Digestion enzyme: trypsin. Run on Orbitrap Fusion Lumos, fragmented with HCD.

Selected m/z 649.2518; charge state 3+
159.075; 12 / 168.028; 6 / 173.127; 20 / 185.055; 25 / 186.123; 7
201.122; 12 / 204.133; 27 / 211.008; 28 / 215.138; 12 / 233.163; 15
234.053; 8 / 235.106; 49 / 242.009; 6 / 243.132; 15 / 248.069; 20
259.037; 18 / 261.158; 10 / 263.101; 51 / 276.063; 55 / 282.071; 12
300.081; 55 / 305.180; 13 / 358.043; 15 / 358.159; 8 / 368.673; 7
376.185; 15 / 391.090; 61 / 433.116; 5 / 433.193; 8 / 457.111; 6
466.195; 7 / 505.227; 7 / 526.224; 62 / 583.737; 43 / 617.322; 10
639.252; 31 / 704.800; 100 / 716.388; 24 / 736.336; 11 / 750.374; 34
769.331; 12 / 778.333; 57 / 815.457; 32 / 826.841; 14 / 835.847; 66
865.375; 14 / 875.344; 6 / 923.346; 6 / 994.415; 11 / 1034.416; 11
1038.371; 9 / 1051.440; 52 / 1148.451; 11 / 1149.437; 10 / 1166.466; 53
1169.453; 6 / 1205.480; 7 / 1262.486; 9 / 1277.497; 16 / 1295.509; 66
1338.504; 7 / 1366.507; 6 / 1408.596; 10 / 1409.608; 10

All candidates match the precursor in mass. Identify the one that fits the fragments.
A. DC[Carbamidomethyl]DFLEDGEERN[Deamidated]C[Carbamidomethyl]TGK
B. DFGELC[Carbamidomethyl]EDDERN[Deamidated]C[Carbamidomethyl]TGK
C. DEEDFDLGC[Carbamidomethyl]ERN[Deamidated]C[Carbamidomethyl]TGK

(A)
Matching b and y ions: 19 for A, 8 for B and 7 for C.

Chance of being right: 99%
Fragment assignments: 159.075 TG internal; 186.123 y2-18; 204.133 y2; 215.138 LE-28 internal; 233.163 FL-28 internal; 235.106 DF-28 internal; 243.132 LE internal; 248.069 a2; 261.158 FL internal; 263.101 DF internal; 276.063 b2; 305.180 y3; 358.159 LED internal; 368.673 y6^2; 376.185 DFL internal; 391.090 b3; 433.193 y7^2; 505.227 DFLE internal; 526.224 y9^2; 583.737 y10^2; 639.252 y11-18^2; 704.800 y12^2; 736.336 y6; 769.331 y13-18^2; 778.333 y13^2; 826.841 y14-18^2; 835.847 y14^2; 865.375 y7; 994.415 y8; 1034.416 y9-17; 1051.440 y9; 1148.451 y10-18; 1149.437 y10-17; 1166.466 y10; 1277.497 y11-18; 1295.509 y11; 1366.507 b11; 1408.596 y12; 1409.608 y12 M+1